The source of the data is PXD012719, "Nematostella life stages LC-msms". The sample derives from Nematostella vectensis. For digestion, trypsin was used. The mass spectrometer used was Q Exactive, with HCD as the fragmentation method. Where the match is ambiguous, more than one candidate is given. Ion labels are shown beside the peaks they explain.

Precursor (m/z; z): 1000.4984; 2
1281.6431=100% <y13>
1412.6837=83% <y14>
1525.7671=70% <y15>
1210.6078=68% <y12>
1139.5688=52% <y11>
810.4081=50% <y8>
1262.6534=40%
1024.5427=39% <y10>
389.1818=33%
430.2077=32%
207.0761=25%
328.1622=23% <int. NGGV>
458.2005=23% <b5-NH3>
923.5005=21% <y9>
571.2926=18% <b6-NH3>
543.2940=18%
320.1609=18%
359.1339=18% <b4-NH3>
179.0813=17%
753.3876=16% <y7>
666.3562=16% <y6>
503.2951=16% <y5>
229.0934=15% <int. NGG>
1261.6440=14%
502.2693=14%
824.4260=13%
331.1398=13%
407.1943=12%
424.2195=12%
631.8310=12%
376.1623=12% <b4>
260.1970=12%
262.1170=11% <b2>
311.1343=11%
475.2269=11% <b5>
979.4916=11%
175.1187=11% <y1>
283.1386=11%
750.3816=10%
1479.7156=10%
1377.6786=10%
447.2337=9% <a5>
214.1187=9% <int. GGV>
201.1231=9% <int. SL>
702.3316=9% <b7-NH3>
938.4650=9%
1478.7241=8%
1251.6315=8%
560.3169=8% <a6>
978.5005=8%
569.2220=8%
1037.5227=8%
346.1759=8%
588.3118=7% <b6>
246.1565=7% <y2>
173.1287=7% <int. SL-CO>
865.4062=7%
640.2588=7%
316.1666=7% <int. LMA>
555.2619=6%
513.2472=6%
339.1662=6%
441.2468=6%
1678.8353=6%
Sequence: FNGGVLMAADTLGSYGSLAR (prob. 98%)
PTMs: none
Molecular formula: C87H138N24O28S
Theoretical neutral mass: 1998.9833 Da
Precursor error: -0.5 ppm
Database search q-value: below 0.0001